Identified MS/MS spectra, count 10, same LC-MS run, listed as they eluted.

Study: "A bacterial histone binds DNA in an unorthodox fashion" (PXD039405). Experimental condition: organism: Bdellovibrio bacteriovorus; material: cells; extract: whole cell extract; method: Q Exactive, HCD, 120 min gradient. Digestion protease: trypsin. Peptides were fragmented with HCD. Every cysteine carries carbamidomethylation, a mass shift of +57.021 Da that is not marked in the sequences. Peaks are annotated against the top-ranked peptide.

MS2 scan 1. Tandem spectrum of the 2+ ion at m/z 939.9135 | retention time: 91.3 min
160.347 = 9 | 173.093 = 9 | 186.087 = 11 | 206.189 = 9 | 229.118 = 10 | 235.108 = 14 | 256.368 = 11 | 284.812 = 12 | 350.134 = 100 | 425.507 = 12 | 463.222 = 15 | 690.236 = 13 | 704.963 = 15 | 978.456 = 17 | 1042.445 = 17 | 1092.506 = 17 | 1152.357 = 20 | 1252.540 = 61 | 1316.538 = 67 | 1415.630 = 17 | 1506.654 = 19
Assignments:
| m/z | ion |
|---|---|
| 1042.445 | y10 |
| 1316.538 | y12 +CN |
| 1415.630 | y13 +V |
| 235.108 | b2 +AY |
| 350.134 | b3 +D |
| 463.222 | b4 +L |
| 1092.506 | y11-CH4SO |
| 1252.540 | y12-CH4SO |
| 229.118 | int(DL) |
Shortlist:
1. AYDLVCNGYEM(+15.99)GGGSIR with an M+1 precursor (0.90)
Modifications: oxidation on M11
Matched intensity: 67%
Observed mass: 1877.812 Da (M+1 peak)

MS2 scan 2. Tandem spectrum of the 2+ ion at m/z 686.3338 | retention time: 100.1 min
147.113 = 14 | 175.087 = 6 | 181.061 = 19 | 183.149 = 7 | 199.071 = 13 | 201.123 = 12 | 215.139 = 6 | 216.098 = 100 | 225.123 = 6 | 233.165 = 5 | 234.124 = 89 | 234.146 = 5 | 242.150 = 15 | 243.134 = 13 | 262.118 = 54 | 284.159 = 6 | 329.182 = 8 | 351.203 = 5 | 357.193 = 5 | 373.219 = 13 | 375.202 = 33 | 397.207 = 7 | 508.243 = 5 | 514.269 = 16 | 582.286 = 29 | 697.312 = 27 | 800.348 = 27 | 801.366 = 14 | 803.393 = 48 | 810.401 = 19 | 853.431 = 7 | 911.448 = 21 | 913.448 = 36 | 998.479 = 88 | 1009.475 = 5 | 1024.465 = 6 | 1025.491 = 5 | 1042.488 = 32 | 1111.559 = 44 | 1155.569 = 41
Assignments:
| m/z | ion |
|---|---|
| 147.113 | y1 +K |
| 351.203 | y3 +GF |
| 514.269 | y4 +Y |
| 800.348 | y7 +DGN |
| 913.448 | y8 +L |
| 1042.488 | y9 +E |
| 1155.569 | y10 +L |
| 216.098 | b2 +SQ |
| 329.182 | b3 +L |
| 1024.465 | y9-H2O |
| 199.071 | b2-NH3 |
Shortlist:
1. SQLELDGNYGFK with an M+1 precursor (0.99)
Modifications: none
Matched intensity: 33%
Observed mass: 1370.653 Da (M+1 peak)

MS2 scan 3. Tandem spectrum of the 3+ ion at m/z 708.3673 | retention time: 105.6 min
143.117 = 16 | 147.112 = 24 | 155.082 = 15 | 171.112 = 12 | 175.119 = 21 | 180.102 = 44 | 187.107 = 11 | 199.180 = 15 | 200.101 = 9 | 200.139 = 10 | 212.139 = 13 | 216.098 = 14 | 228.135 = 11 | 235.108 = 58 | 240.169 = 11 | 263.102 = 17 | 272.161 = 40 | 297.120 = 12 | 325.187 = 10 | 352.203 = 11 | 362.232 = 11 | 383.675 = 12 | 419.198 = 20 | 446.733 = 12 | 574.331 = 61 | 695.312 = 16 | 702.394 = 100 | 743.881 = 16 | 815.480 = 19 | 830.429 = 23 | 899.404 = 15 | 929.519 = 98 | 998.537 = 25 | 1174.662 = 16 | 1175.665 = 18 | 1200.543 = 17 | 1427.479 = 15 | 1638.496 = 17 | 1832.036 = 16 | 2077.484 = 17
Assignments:
| m/z | ion |
|---|---|
| 175.119 | y1 +R |
| 574.331 | y5 |
| 702.394 | y6 +Q |
| 815.480 | y7 +I |
| 929.519 | y8 +N |
| 695.312 | b6 |
Shortlist:
1. LM(+15.99)SEAFAQQGINIQSAQIR with an M+2 precursor (0.90)
Modifications: oxidation on M2
Matched intensity: 34%
Observed mass: 2122.080 Da (M+2 peak)

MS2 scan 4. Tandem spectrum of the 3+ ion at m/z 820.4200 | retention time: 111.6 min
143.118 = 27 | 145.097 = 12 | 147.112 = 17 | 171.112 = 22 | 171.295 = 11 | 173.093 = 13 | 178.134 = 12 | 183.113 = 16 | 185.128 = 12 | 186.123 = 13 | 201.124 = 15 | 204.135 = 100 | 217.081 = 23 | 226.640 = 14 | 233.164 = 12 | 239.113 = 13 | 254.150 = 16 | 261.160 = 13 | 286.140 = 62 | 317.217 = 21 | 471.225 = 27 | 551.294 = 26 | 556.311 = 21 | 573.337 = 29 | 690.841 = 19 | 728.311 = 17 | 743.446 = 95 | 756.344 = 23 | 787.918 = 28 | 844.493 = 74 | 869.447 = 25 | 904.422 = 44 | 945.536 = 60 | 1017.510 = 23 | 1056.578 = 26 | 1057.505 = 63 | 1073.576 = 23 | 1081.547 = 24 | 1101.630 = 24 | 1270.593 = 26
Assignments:
| m/z | ion |
|---|---|
| 147.112 | y1 +K |
| 204.135 | y2 +G |
| 317.217 | y3 +I |
| 573.337 | y5 +QQ |
| 743.446 | y7 +GI |
| 844.493 | y8 +T |
| 945.536 | y9 +T |
| 1073.576 | y10 +Q |
| 171.112 | b2 +VA |
| 286.140 | b3 +D |
| 756.344 | b7 |
| 869.447 | b8 +I |
| 186.123 | y2-H2O |
| 556.311 | y5-NH3 |
| 1056.578 | y10-NH3 |
| 143.118 | a2 |
| 185.128 | int(IA) |
| 217.081 | int(SE) |
Shortlist:
1. VADLNNEIAAASSEQTTGIQQIGK with an M+1 precursor (0.99)
Modifications: none
Matched intensity: 59%
Observed mass: 2458.238 Da (M+1 peak)

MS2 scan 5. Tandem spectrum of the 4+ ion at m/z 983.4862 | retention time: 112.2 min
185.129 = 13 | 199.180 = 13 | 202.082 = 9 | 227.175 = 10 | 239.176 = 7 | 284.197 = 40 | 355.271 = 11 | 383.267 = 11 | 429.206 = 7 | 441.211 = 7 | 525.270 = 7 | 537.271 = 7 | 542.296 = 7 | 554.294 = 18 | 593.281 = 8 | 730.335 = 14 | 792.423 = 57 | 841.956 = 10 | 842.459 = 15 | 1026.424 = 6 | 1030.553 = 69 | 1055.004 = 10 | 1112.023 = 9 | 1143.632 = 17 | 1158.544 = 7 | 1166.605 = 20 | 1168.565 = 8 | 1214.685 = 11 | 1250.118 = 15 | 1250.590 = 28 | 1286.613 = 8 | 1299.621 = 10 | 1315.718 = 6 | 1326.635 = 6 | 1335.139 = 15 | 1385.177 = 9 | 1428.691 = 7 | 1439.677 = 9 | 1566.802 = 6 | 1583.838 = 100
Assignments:
| m/z | ion |
|---|---|
| 593.281 | y5 |
| 730.335 | y6 +H |
| 1158.544 | y10 |
| 1286.613 | y11 +Q |
| 1112.023 | y20++ |
| 1168.565 | y21++ +L |
| 1299.621 | y23++ +VY |
| 1335.139 | y24++ +A |
| 227.175 | b2 +LI |
| 542.296 | b5 +NSN |
| 1326.635 | y24-NH3++ |
| 525.270 | b5-NH3 |
| 199.180 | a2 |
Shortlist:
1. LINSNISGSSTSVAVYLDAESGHNLIQNNSIHTDTEK with an M+2 precursor (0.90)
Modifications: none
Matched intensity: 19%
Observed mass: 3929.916 Da (M+2 peak)

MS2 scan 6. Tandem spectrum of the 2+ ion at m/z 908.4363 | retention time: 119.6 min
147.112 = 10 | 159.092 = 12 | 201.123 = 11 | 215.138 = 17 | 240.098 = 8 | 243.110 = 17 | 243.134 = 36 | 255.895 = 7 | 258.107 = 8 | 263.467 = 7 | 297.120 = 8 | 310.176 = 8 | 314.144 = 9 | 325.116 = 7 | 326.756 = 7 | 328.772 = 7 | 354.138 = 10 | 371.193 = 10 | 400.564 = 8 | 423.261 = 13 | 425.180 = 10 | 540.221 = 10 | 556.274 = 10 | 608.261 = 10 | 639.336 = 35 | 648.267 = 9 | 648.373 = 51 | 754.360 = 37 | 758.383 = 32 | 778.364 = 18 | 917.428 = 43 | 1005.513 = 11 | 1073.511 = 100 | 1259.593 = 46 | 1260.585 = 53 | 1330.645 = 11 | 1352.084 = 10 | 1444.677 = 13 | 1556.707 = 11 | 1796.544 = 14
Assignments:
| m/z | ion |
|---|---|
| 147.112 | y1 +K |
| 310.176 | y2 +Y |
| 423.261 | y3 +L |
| 639.336 | y5 +TD |
| 754.360 | y6 +D |
| 917.428 | y7 +Y |
| 1073.511 | y9 +GV |
| 1259.593 | y10 +W |
| 1330.645 | y11 +A |
| 1444.677 | y12 +N |
| 243.134 | b2 +LE |
| 371.193 | b3 +Q |
| 556.274 | b5 +NA |
| 778.364 | y13-NH3++ |
| 215.138 | a2 |
| 240.098 | int(EQ-H2O) |
| 243.110 | int(QN) |
| 258.107 | int(EQ) |
| 314.144 | int(QNA) |
| 159.092 | imm(W) |
| 1260.585 | y10 isotope |
Shortlist:
1. LEQNAWGVYDTDLYK with an M+1 precursor (0.99)
Modifications: none
Matched intensity: 68%
Observed mass: 1814.858 Da (M+1 peak)

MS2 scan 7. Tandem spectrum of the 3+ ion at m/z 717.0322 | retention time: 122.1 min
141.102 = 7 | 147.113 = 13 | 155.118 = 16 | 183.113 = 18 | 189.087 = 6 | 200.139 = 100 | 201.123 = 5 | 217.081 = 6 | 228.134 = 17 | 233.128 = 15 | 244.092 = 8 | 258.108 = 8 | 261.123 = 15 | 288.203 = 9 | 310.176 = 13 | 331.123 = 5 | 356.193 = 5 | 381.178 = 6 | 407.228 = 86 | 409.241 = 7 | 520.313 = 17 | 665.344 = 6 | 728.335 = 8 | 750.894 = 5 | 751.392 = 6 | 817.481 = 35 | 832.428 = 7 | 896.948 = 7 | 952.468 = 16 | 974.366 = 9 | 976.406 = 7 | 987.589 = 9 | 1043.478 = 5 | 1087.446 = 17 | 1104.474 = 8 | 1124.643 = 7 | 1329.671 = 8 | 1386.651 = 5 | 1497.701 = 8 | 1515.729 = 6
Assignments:
| m/z | ion |
|---|---|
| 147.113 | y1 +K |
| 310.176 | y2 +Y |
| 407.228 | y3 +P |
| 520.313 | y4 +L |
| 817.481 | y7 +PTV |
| 409.241 | y7++ |
| 987.589 | y9 +GI |
| 1124.643 | y10 +H |
| 750.894 | y13++ +FND |
| 832.428 | y14++ +Y |
| 896.948 | y15++ +E |
| 228.134 | b2 +NI |
| 356.193 | b3 +Q |
| 952.468 | y16-NH3++ |
| 200.139 | a2 |
| 183.113 | int(TV-H2O) |
| 201.123 | int(TV) |
| 233.128 | int(PY-CO) |
| 258.108 | int(QE) |
| 261.123 | int(PY) |
| 751.392 | y13++ isotope |
Shortlist:
1. NIQEYFNDHGIPTVLPYK with an M+1 precursor (0.99)
Modifications: none
Matched intensity: 73%
Observed mass: 2148.075 Da (M+1 peak)

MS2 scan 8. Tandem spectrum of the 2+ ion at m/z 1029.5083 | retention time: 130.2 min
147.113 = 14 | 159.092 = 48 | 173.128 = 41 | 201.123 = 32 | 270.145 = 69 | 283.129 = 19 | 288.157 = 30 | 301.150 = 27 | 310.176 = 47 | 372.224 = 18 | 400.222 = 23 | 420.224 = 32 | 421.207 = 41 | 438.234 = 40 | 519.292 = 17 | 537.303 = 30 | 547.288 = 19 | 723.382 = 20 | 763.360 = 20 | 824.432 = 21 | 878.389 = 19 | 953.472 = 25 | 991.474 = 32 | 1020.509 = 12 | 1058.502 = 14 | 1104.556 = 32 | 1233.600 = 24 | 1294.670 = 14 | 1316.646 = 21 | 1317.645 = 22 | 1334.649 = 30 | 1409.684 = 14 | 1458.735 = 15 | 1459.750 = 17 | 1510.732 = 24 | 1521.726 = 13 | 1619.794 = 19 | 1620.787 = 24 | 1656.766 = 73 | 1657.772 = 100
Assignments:
| m/z | ion |
|---|---|
| 147.113 | y1 +K |
| 310.176 | y2 +Y |
| 438.234 | y3 +Q |
| 537.303 | y4 +V |
| 723.382 | y5 +W |
| 824.432 | y6 +T |
| 953.472 | y7 +E |
| 1294.670 | y10 +DLI |
| 1409.684 | y11 +D |
| 1510.732 | y12 +T |
| 301.150 | b3 +KGD |
| 400.222 | b4 +V |
| 547.288 | b5 +F |
| 763.360 | b7 +TD |
| 878.389 | b8 +D |
| 991.474 | b9 +L |
| 1104.556 | b10 +I |
| 1233.600 | b11 +E |
| 1334.649 | b12 +T |
| 1619.794 | b14 +WV |
| 420.224 | y3-H2O |
| 421.207 | y3-NH3 |
| 519.292 | y4-H2O |
| 1316.646 | b12-H2O |
| 372.224 | a4 |
| 1020.509 | p-NH3++ |
| 159.092 | imm(W) |
| 1317.645 | b12-H2O isotope |
| 1620.787 | b14 isotope |
Shortlist:
1. KGDVFTDDLIETWVQYK with an M+1 precursor (0.90)
Modifications: none
Matched intensity: 63%
Observed mass: 2057.002 Da (M+1 peak)

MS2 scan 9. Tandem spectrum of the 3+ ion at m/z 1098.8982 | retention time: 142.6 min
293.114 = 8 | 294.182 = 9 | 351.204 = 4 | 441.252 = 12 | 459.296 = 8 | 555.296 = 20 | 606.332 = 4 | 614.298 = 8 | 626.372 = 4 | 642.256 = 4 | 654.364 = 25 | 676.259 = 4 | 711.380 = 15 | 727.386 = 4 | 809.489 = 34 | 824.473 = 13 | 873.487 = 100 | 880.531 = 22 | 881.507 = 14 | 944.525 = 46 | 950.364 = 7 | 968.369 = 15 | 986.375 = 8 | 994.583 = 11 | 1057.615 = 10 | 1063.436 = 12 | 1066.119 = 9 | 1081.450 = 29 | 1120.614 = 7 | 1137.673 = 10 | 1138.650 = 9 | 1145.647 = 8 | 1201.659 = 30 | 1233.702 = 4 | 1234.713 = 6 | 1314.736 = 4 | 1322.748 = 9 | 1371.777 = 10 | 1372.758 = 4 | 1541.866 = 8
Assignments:
| m/z | ion |
|---|---|
| 459.296 | y5 |
| 606.332 | y6 +M(+15.99) |
| 873.487 | y9 +PGL |
| 944.525 | y10 +A |
| 1057.615 | y11 +L |
| 1201.659 | y13 +GS |
| 1314.736 | y14 +L |
| 1371.777 | y15 +G |
| 1541.866 | y17 +GL |
| 1233.702 | y26++ |
| 293.114 | b2 +EY |
| 986.375 | b9 |
| 809.489 | y9-CH4SO |
| 880.531 | y10-CH4SO |
| 1137.673 | y13-CH4SO |
| 1145.647 | y24-H2O++ |
| 968.369 | b9-H2O |
| 1081.450 | b10-H2O |
| 294.182 | int(PPV) |
| 441.252 | int(PPVF) |
| 555.296 | int(PPVFN) |
| 654.364 | int(PPVFNV) |
Shortlist:
1. EYFSEDGGTLPPVFNVGLGLGSLAPGLM(+15.99)AGAIK with an M+1 precursor (0.90)
Modifications: oxidation on M28
Matched intensity: 75%
Observed mass: 3293.673 Da (M+1 peak)

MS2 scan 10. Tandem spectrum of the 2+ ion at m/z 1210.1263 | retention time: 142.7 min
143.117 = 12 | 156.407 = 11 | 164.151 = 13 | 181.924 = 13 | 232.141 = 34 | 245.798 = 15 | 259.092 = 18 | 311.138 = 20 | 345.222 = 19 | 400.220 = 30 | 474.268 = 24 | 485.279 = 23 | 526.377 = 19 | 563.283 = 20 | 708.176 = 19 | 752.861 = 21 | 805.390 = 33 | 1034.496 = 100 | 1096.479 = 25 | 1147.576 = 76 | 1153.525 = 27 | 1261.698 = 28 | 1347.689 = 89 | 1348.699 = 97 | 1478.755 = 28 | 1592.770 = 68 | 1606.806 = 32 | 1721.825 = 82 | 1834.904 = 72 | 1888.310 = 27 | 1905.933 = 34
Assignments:
| m/z | ion |
|---|---|
| 232.141 | y2 +GR |
| 345.222 | y3 +I |
| 474.268 | y4 +E |
| 805.390 | y7 +MAE |
| 1034.496 | y9 +TQ |
| 1147.576 | y10 +I |
| 1347.689 | y12 +SL |
| 1478.755 | y13 +M |
| 1592.770 | y14 +N |
| 1721.825 | y15 +E |
| 1834.904 | y16 +L |
| 1905.933 | y17 +A |
| 143.117 | a2 |
| 259.092 | int(EE) |
| 1348.699 | y12 isotope |
Shortlist:
1. VAISAAALENMSLITQMAEEIGR with an M+1 precursor (0.99)
Modifications: none
Matched intensity: 70%
Observed mass: 2418.238 Da (M+1 peak)